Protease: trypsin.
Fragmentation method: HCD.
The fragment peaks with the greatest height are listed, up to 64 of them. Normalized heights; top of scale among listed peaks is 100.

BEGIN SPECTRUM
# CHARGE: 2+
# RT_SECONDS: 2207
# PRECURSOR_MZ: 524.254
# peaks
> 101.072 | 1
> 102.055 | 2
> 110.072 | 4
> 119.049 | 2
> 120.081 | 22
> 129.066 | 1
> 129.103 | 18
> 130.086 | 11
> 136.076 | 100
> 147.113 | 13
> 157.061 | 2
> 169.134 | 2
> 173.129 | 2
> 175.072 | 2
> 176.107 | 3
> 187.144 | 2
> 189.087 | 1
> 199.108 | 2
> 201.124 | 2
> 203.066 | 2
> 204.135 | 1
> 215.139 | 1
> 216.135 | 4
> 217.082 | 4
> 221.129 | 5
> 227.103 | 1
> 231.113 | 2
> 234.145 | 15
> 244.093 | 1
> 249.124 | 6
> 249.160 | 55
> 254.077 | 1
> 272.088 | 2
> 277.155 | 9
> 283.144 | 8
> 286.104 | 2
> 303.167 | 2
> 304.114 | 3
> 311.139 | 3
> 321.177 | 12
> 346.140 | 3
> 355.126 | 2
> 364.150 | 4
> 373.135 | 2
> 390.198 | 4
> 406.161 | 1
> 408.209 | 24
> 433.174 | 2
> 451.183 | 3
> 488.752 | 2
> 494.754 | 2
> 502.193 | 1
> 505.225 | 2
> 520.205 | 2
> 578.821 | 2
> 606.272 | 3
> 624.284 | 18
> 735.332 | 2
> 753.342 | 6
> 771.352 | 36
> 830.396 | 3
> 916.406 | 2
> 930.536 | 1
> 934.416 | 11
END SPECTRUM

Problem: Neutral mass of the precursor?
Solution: 1046.493 Da, calculated as (m/z − 1.00728) × 2.

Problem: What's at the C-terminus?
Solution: Lysine, i.e. K.

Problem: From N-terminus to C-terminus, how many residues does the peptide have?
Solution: Number of residues: 9.

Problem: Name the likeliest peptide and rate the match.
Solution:
1. IYFTDSSSK [high, 99%]

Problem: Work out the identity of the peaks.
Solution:
136.076	imm. Y
249.160	a2
771.352	y7
408.209	y4
120.081	imm. F
129.103	y1-H2O
624.284	y6
234.145	y2
147.113	y1
321.177	y3
934.416	y8
130.086	y1-NH3
277.155	b2
283.144	int(YF-CO)
753.342	y7-H2O
249.124	int(FT)
221.129	int(FT-CO)
217.082	int(TD)
216.135	y2-H2O
364.150	int(FTD)
390.198	y4-H2O
304.114	int(TDS)
311.139	int(YF)
346.140	int(FTD-H2O)
606.272	y6-H2O
451.183	int(FTDS)
286.104	int(TDS-H2O)
203.066	int(DS)
231.113	int(FT-H2O)
157.061	int(SS-H2O)
916.406	y8-H2O
505.225	y5-H2O
303.167	y3-H2O
175.072	int(SS)
189.087	int(TD-CO)

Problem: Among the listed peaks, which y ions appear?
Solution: y1, y2, y3, y4, y6, y7 and y8.

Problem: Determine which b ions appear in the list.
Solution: b2.

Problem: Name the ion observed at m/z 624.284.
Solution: The peak at m/z 624.284 comes from y6, that is, the last 6 residues (TDSSSK), charge 1+.